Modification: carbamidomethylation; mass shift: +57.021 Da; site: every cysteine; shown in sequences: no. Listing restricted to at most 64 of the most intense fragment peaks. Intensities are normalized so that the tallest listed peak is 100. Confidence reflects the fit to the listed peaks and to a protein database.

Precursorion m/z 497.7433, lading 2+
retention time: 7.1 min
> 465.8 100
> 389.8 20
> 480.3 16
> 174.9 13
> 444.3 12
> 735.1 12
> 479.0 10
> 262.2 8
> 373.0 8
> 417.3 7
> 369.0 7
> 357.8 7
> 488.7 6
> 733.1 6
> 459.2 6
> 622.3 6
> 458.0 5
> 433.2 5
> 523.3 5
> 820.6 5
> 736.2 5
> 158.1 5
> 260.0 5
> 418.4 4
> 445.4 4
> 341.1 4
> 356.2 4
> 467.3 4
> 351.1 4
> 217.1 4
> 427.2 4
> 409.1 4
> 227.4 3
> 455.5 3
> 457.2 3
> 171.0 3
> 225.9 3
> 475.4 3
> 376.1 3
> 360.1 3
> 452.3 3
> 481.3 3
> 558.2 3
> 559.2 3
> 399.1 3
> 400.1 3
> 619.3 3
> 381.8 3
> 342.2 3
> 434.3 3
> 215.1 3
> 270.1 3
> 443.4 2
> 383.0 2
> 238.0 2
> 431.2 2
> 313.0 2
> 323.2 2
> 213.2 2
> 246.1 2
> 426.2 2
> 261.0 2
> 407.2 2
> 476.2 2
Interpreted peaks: y1 +R (174.9) | y2 +S (262.2) | y3 +N (376.1) | y4 +M(+15.99) (523.3) | y5 +V (622.3) | y6++ +R (389.8) | b2 +TD (217.1) | b5 +RVM(+15.99) (619.3) | y1-NH3 (158.1) | b3-NH3 (356.2) | a4 (444.3)
Top candidate: TDRVM(+15.99)NSR, 0.99
Modifications: oxidation on M5
Chemical formula: C37H67N15O15S
Calculated monoisotopic mass: 993.4662 Da
Mass error: +5.9 ppm
Matched intensity: 21%
Bond coverage: 6 of 7
Protein match: Pyruvate kinase I (pykF, P0AD62)
Species: Escherichia coli
Measured neutral mass: 993.472 Da
Order taken from the database: T1-D2

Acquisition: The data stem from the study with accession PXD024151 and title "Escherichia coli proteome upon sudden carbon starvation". The analysed material came from Escherichia coli. Recorded for this sample: material: cells. Proteins were cut into peptides with trypsin. The instrument was LTQ Orbitrap Elite, and the fragmentation method was CID. Fragment masses are of low resolution, good to about 0.5 m/z.